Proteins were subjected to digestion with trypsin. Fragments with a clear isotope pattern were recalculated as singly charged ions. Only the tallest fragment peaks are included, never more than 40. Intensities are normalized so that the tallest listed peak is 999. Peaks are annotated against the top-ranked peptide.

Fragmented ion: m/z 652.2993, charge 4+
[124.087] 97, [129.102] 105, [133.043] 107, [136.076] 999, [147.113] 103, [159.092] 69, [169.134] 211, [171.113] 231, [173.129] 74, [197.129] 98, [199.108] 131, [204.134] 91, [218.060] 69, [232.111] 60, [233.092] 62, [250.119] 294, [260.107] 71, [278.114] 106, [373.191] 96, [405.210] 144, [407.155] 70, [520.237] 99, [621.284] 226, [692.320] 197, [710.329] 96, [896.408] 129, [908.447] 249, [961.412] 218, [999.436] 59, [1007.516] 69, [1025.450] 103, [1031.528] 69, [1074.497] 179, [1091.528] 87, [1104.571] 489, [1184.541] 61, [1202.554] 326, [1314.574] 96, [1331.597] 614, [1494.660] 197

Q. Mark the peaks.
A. 129.102 (y1-H2O), 136.076 (imm(Y)), 147.113 (y1), 171.113 (internal IG), 204.134 (y2), 405.210 (y4), 520.237 (y5), 621.284 (y6), 692.320 (y7), 961.412 (b8), 999.436 (y10), 1074.497 (b9), 1184.541 (b10-H2O), 1202.554 (b10), 1314.574 (b11-NH3), 1331.597 (b11), 1494.660 (b12)

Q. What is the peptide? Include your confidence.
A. INNHEHTDLQEYIGSYATDSNGK
Conf.: secure

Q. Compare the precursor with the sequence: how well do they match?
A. The m/z should be 652.2993 in theory, so the error is 0.0 ppm.